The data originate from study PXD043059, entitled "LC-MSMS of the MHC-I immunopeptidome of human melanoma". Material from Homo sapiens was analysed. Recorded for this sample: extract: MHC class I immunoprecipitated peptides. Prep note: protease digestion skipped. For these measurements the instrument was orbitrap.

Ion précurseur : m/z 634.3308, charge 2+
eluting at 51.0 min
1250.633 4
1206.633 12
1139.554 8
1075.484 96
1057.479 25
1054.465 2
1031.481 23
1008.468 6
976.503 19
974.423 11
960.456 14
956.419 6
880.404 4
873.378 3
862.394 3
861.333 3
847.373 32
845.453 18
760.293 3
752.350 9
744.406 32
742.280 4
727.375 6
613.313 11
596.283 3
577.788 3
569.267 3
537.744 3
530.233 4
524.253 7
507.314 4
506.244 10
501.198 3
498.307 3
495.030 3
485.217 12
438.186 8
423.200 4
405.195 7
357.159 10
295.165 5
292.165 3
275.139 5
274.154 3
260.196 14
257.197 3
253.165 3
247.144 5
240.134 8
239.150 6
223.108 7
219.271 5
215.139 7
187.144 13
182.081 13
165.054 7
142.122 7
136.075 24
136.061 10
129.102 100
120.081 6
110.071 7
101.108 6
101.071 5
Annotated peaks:
- 744.406: y6
- 136.075: imm. Y
- 976.503: y8
- 845.453: y7
- 260.196: y2
- 485.217: int PMQQ
- 613.313: int PMQQK
- 357.159: int PMQ
- 506.244: b4-H2O
- 752.350: b6
- 1139.554: y9
- 524.253: b4
- 405.195: b3-H2O
- 101.108: a1
- 1008.468: b8
- 727.375: y6-NH3
- 101.071: imm. Q
- 275.139: b2-NH3
- 880.404: b7
- 423.200: b3
- 292.165: b2
- 274.154: b2-H2O
- 862.394: b7-H2O
Call: KYMTPMQQKL (99%)
Modified residues: none
Theoretical neutral mass: 1266.6465 Da
Precursor error: +0.5 ppm
Intensity explained: 32%
Cleavages seen: 7 of 9
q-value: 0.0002
Protein: Protein polybromo-1 (PBRM1, Q86U86)
Location: 653-662
Neutral mass: 1266.647 Da
Order not shown by the fragments: P5-M6, K9-L10